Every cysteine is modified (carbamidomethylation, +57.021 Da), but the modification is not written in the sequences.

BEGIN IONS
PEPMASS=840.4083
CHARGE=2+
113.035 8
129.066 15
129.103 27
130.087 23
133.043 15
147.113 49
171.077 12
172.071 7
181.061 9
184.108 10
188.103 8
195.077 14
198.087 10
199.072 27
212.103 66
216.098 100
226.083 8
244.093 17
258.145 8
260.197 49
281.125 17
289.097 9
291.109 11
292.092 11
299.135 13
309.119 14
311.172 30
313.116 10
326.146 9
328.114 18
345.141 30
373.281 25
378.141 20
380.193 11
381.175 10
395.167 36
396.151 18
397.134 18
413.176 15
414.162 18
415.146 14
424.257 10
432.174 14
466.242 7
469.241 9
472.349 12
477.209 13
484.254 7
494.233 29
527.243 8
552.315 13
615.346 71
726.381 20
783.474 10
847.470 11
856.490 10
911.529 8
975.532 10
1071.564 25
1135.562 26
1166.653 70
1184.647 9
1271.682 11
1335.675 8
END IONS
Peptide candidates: {"TNESLCQNNM[Oxidation]VILK": "99%"}
Chemical formula: C68H118N20O25S2 | Calculated mass: 1678.8018 Da | Error: +0.1 ppm | Share of listed intensity explained: 45% | Cleavages seen: 10 of 13 | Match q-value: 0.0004 | Neutral mass: 1678.802 Da
Marked peaks: y(1)-18 = 129.10; y(1)-17 = 130.09; imm C(cam) = 133.04; y(1) = 147.11; a(2) = 188.10; b(2)-18 = 198.09; b(2)-17 = 199.07; b(2) = 216.10; y(2) = 260.20; b(3)-17 = 328.11; b(3) = 345.14; y(3) = 373.28; b(4)-18 = 414.16; b(4)-17 = 415.15; b(4) = 432.17; y(4) = 472.35; b(5)-18 = 527.24; y(7)-64 = 783.47; y(7) = 847.47; y(8)-64 = 911.53; y(8) = 975.53; y(9)-64 = 1071.56; y(9) = 1135.56; y(10)-64 = 1184.65; y(11)-64 = 1271.68; y(11) = 1335.68

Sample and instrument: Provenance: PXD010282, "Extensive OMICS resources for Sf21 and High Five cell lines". Species in the dataset: Spodoptera frugiperda and Trichoplusia ni. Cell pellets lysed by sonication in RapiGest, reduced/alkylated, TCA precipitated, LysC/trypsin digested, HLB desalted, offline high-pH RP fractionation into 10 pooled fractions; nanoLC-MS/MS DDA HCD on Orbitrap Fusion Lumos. Conditions of this sample: strain: Sf21; material: cells; extract: tryptic peptides, high pH reversed-phase prefractionated; method: MaxQuant Andromeda peak list, HCD FTMS. The enzyme used for digestion was trypsin. Charge deconvolution was applied to those fragments whose charge was readable.